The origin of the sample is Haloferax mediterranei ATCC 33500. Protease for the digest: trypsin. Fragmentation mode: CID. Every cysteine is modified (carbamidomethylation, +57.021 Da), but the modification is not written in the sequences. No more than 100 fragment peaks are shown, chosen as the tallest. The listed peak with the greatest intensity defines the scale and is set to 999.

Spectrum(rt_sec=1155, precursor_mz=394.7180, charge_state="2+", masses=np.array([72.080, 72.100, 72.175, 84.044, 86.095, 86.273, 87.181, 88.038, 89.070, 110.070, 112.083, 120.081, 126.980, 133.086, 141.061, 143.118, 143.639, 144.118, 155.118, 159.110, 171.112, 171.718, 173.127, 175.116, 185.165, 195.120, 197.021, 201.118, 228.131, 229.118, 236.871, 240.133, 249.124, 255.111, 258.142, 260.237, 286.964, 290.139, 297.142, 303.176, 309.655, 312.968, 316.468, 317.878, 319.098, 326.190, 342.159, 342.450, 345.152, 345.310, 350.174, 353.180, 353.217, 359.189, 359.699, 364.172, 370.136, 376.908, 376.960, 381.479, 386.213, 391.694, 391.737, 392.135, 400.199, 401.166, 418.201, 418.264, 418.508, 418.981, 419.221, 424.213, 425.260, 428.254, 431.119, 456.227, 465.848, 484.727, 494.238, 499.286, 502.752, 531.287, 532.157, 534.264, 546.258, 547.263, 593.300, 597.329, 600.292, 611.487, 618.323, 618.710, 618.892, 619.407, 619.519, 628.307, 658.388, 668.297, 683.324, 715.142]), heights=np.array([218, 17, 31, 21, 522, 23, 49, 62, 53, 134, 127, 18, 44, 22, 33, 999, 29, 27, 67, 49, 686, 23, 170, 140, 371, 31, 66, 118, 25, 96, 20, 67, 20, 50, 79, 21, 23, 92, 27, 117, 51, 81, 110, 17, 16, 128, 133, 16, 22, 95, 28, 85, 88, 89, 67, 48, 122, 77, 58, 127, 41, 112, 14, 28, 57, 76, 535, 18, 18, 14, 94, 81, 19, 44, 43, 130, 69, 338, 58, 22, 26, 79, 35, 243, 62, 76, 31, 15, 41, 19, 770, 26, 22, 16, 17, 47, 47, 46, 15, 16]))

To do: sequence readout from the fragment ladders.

The 2+ precursor at m/z 394.7180 corresponds to a neutral mass of 787.421 Da.

The y series is read from the C-terminus and starts from water plus a proton (19.018):
y1 175.116: +156.098 = R
y 418.201: +243.085 = a gap (could be D + Q, or E + N, or G + W, in either order)
y 531.287: +113.086 = L/I
y 618.323: +87.036 = S
Beyond the last y ion, up to the whole peptide (MH+): 170.11 = a gap (could be A + V, or G + L/I, in either order)

b ladder (N-terminus first), start = proton (1.007):
b2 171.112: +170.105 = a gap (could be A + V, or G + L/I, in either order)
b3 258.142: +87.030 = S
b5 428.254: +170.112 = a gap (could be A + V, or G + L/I, in either order)
b6 499.286: +71.032 = A
Subtracting water and the last b ion from MH+: 271.13 = a gap (could be D + R, in either order)

From b 428.254, y 418.201 and the neutral mass: 57.02 = G
From b 499.286, y 175.116 and the neutral mass: 115.03 = D

Putting the steps together: [gap 170.105]SLGADR. This is not a full sequence. Each L may be isoleucine.

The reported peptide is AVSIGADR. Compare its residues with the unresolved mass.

The gap of 170.105 is AV, calculated 170.106.
Whole peptide: calculated 787.419 Da, measured 787.421.

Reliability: confident, 98%
Labelled peaks: a2 (143.12), y6 (618.32), b2 (171.11), y4 (418.20), imm(L/I) (86.10), imm(V) (72.08), y1 (175.12), b4-H2O (353.22), b3 (258.14), y5 (531.29), b3-H2O (240.13), imm(D) (88.04), y4-H2O (400.20), b5 (428.25), b6 (499.29)